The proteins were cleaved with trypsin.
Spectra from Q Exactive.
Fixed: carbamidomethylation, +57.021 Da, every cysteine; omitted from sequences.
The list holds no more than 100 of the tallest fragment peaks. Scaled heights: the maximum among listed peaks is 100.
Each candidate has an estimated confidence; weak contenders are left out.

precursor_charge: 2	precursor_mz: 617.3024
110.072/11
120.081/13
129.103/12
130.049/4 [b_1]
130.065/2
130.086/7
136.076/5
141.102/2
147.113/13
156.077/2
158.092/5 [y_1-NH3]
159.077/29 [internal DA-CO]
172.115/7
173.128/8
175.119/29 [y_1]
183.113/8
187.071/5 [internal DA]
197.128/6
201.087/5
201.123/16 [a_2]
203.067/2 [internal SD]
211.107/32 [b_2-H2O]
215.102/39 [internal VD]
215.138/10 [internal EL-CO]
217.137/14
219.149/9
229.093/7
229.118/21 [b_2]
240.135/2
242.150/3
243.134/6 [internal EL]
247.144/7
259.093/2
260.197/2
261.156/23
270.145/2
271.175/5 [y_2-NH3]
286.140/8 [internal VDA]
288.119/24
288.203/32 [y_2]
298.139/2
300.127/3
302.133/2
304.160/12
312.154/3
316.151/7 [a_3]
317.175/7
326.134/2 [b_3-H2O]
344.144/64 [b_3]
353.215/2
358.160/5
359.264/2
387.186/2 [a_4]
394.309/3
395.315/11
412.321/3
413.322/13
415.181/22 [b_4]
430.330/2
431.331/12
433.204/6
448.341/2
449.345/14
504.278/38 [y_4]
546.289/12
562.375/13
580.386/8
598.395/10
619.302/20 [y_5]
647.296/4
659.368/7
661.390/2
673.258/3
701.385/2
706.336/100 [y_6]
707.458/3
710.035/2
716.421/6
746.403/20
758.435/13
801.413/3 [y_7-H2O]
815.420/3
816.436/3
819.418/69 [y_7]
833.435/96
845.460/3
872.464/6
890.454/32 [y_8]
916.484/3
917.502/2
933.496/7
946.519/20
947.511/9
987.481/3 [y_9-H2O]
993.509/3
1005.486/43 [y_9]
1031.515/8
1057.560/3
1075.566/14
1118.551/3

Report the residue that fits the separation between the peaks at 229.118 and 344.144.
The spacing comes out at 115.026. That corresponds to aspartate (D), residue mass 115.027.

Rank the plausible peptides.
* [+42.0106]-SVDALSDSELR | 0.99